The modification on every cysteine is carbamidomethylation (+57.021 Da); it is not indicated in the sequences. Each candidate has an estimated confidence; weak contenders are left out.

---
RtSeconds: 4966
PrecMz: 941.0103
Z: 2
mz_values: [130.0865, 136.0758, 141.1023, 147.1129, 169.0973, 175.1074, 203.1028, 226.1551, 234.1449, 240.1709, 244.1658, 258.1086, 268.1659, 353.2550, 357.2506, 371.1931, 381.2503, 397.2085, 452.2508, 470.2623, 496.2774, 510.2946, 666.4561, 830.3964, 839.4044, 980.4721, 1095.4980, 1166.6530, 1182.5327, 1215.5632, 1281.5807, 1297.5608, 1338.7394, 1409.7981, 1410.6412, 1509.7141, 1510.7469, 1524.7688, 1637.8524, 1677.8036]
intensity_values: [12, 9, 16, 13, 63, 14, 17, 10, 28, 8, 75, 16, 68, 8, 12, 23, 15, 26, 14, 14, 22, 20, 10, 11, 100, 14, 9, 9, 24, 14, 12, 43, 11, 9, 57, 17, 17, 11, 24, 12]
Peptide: ADALTATADTHFPIVIPK
How sure: secure
PTMs: none
Molecular formula: C86H137N21O26
Calculated monoisotopic mass: 1880.0044 Da
Precursor mass error: +0.9 ppm
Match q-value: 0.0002
Taxon: Pristionchus pacificus
Neutral mass: 1880.006 Da
Residues the ladder does not order: A1-A3, T5-A6, T7-A8, T10-F12, P13-V15
What each peak is: 244.17 -> y2; 1637.85 -> b16; 371.19 -> b4; 258.11 -> b3; 1215.56 -> b12; 147.11 -> y1; 130.09 -> y1-NH3; 357.25 -> y3; 830.40 -> b9; 1524.77 -> b15; 1338.74 -> y12; 226.16 -> y2-H2O; 666.46 -> y6; 1166.65 -> y10

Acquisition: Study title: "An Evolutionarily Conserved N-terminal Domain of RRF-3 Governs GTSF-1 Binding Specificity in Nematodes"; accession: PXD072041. The study's record names Caenorhabditis briggsae and Pristionchus pacificus. For digestion, trypsin was used. For these measurements the instrument was Q Exactive Plus and fragmentation was done by HCD.